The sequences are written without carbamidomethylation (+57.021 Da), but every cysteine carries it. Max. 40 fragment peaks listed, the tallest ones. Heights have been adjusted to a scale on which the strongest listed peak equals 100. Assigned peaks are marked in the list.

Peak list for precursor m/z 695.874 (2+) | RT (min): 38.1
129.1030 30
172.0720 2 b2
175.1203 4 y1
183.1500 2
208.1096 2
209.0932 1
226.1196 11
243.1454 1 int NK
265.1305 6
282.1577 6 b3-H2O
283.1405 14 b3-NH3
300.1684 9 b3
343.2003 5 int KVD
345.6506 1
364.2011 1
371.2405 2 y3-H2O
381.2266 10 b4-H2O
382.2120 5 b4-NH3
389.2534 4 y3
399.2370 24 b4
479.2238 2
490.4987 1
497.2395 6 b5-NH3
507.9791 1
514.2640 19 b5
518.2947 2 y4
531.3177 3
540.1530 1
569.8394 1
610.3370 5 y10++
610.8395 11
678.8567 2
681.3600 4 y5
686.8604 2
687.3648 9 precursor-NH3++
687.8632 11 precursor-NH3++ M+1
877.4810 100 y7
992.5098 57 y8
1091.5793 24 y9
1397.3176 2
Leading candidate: GNKVDPVYETLR
Conf.: high
Chemical formula: C61H99N17O20
Protein: SH3 and cysteine-rich domain-containing protein (STAC, Q99469)
Residues: 193-204
Taxon: Homo sapiens
Precursor neutral mass: 1389.733 Da

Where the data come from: Sample organism: Homo sapiens. Precursor fragmentation: HCD.